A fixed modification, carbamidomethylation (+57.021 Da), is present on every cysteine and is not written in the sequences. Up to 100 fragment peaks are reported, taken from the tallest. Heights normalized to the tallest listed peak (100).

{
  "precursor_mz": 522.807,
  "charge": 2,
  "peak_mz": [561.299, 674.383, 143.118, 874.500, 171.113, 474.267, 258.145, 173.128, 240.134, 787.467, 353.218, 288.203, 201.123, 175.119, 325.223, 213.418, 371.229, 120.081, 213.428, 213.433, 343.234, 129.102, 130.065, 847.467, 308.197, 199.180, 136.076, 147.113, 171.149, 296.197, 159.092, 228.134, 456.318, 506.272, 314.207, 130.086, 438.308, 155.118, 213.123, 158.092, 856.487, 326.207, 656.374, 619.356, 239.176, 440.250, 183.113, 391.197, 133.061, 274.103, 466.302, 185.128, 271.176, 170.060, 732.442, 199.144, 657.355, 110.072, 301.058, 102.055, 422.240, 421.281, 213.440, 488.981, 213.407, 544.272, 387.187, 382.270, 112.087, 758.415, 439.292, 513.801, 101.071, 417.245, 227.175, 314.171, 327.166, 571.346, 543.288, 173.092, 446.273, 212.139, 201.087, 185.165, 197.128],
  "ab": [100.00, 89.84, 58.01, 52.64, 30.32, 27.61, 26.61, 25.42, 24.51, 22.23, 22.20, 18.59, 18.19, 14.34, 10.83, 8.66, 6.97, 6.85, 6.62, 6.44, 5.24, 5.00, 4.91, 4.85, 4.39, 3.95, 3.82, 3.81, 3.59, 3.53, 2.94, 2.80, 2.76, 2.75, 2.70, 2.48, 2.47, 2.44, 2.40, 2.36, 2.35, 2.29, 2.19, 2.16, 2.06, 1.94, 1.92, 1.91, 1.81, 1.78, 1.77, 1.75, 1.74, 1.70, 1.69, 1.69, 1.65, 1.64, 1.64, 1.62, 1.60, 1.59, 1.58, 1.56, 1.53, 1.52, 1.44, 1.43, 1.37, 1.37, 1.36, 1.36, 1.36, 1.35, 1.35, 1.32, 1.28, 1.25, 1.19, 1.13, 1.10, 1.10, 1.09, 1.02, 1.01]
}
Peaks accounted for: 175.12 y1 +R | 288.20 y2 +L | 417.25 y3 +E | 474.27 y4 +G | 561.30 y5 +S | 674.38 y6 +L | 787.47 y7 +L | 874.50 y8 +S | 171.11 b2 +GL | 258.15 b3 +S | 371.23 b4 +L | 571.35 b6 +LS | 158.09 y1-NH3 | 271.18 y2-NH3 | 543.29 y5-H2O | 544.27 y5-NH3 | 656.37 y6-H2O | 657.36 y6-NH3 | 856.49 y8-H2O | 240.13 b3-H2O | 353.22 b4-H2O | 466.30 b5-H2O | 143.12 a2 | 343.23 a4 | 513.80 precursor-H2O++ | 173.13 int LS-CO | 183.11 int LS-H2O | 199.18 int LL-CO | 201.12 int LS | 227.18 int LL | 274.10 int SGE | 296.20 int LSL-H2O | 314.21 int LSL | 387.19 int LSGE | 102.06 Imm-E | 112.09 Imm-R-NH3
Leading candidate: GLSLLSGELR - 0.99
Mods: none | Formula: C45H81N13O15 | Calculated monoisotopic mass: 1043.5975 Da | Explained intensity: 81% | Bonds covered: 8 of 9 | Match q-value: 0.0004 | Neutral mass: 1043.599 Da | Residues the ladder does not order: G1-L2

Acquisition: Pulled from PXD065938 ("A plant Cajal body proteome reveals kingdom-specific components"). In terms of species, the sample is from Nicotiana benthamiana. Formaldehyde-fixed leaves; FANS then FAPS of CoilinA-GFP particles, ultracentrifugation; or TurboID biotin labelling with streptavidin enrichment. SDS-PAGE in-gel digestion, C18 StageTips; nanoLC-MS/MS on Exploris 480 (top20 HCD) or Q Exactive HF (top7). Experimental condition: material: leaf; extract: streptavidin-enriched biotinylated proteins; treatment: biotin labelling; method: Q Exactive HF, top7; pooled peak list. Digestion protease: trypsin. Processing: isotope clusters collapsed and converted to charge 1; other peaks left as measured.